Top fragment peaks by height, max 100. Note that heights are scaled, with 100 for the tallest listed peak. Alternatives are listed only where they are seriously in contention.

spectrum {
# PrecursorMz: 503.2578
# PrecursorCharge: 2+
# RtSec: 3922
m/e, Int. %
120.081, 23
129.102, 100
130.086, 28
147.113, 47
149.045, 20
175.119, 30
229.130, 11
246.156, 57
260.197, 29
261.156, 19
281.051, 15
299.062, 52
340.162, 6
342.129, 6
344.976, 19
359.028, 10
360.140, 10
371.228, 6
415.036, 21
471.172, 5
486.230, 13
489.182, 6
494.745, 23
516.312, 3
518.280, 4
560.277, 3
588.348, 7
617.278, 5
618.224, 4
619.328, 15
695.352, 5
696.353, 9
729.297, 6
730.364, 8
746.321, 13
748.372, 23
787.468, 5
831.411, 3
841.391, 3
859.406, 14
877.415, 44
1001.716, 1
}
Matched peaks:
147.113  y1 +K
260.197  y2 +L
518.280  y4 +EE
619.328  y5 +T
748.372  y6 +E
877.415  y7 +E
617.278  b5
746.321  b6 +E
859.406  b7 +L
129.102  y1-H2O
130.086  y1-NH3
371.228  y3-H2O
730.364  y6-H2O
729.297  b6-NH3
841.391  b7-H2O
831.411  a7
494.745  precursor-NH3^2
342.129  EET-H2O internal
360.140  EET internal
489.182  EETE internal
Assignment: KEETEELK (prob. 99%)
Monoisotopic mass: 1004.5026 Da
Error: -1.5 ppm
Intensity explained: 54%
Bonds covered: 7 of 7
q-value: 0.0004
Protein match: X-ray repair cross-complementing protein 6 (XRCC6, P12956)
Position in protein: 331-338
Organism: Homo sapiens
Cleavage: one end was not made by the enzyme
Stretches of unproven order: none

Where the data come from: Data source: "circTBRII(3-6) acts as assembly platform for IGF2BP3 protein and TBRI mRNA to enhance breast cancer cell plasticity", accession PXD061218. The sample analysed here came from Homo sapiens. Experimental condition: strain: MDA-MB-231; material: cell lysate; extract: RNA pull-down with biotinylated antisense probe, on-bead tryptic digest. Peptides were generated by digestion with trypsin. Note that the data were acquired on Orbitrap Exploris 480 with HCD fragmentation.